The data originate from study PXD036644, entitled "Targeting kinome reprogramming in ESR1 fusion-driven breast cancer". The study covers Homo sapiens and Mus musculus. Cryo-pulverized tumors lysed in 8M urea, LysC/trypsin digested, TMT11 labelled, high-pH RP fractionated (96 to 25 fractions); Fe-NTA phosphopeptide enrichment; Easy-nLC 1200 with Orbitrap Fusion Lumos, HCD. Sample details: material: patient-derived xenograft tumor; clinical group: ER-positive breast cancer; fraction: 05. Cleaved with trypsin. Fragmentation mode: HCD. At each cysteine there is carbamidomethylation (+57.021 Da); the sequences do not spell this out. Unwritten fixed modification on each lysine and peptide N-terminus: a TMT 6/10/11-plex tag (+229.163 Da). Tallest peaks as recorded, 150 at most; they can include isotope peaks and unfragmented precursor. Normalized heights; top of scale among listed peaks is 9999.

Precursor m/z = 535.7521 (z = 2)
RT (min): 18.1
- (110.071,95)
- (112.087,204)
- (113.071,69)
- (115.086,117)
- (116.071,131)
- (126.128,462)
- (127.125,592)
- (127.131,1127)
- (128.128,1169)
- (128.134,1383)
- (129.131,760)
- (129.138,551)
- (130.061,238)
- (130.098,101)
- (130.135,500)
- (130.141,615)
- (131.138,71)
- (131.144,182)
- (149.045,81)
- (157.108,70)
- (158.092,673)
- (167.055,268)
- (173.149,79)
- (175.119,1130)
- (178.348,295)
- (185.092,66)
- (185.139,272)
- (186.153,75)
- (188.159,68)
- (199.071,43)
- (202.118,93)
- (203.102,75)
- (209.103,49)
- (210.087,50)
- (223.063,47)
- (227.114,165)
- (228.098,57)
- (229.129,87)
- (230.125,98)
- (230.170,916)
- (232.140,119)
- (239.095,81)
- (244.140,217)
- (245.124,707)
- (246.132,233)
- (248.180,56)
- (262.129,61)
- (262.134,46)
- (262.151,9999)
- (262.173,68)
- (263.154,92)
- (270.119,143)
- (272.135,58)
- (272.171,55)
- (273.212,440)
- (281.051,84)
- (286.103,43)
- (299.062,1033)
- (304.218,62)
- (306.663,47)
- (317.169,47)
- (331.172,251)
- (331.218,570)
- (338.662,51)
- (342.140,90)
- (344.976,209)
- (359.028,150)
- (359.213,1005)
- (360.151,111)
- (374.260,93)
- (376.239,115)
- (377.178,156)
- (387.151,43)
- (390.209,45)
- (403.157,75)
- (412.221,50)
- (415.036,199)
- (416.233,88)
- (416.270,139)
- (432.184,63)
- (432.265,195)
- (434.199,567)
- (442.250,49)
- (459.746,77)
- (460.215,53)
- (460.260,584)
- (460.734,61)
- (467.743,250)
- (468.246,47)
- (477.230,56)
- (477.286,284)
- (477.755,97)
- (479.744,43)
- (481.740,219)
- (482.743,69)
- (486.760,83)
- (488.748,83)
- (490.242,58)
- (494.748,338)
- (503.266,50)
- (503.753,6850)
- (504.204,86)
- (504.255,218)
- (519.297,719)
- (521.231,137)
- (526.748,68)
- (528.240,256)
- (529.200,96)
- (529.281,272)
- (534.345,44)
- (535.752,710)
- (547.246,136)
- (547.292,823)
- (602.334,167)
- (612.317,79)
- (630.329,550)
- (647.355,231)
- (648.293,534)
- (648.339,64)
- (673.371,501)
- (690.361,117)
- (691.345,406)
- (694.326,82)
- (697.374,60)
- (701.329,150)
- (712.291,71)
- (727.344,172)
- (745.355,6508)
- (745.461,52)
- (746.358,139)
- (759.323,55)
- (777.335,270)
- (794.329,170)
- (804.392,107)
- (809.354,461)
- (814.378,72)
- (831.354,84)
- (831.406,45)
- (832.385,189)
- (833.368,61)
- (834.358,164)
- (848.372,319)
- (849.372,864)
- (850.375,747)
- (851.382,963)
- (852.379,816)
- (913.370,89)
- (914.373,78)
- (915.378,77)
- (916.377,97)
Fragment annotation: 175.119 -> y1 +R | 262.151 -> y2 +S | 377.178 -> y3 +D | 712.291 -> y6 +TSM(ox) | 359.213 -> b1 +E | 460.260 -> b2 +T | 547.292 -> b3 +S | 694.326 -> b4 +M(ox) | 809.354 -> b5 +D | 157.108 -> y1-H2O | 158.092 -> y1-NH3 | 244.140 -> y2-H2O | 245.124 -> y2-NH3 | 360.151 -> y3-NH3 | 460.215 -> y4-CH4SO | 547.246 -> y5-CH4SO | 648.293 -> y6-CH4SO | 442.250 -> b2-H2O | 529.281 -> b3-H2O | 630.329 -> b4-CH4SO | 745.355 -> b5-CH4SO | 832.385 -> b6-CH4SO | 331.218 -> a1 | 432.265 -> a2 | 519.297 -> a3 | 503.753 -> prec-CH4SO^2+ | 526.748 -> prec-H2O^2+ | 535.752 -> prec^2+ | 112.087 -> imm. R-NH3 | 230.170 -> intact tag | 126.128 -> tag reporter | 127.125 -> tag reporter | 127.131 -> tag reporter | 128.128 -> tag reporter | 128.134 -> tag reporter | 129.131 -> tag reporter | 129.138 -> tag reporter | 130.135 -> tag reporter | 130.141 -> tag reporter | 131.138 -> tag reporter | 131.144 -> tag reporter | 263.154 -> y2 isotope | 504.255 -> prec-CH4SO^2+ isotope | 746.358 -> b5-CH4SO isotope
First choice: ETSM(ox)DSR (confidence 99%)
Mods: oxidation on M4
Molecular formula: C38[13C]4H72N11[15N]O18S
Monoisotopic mass: 1069.4913 Da
Intensity explained: 71%
Bonds covered: 6 of 6
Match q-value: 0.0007
Measured neutral mass: 1069.490 Da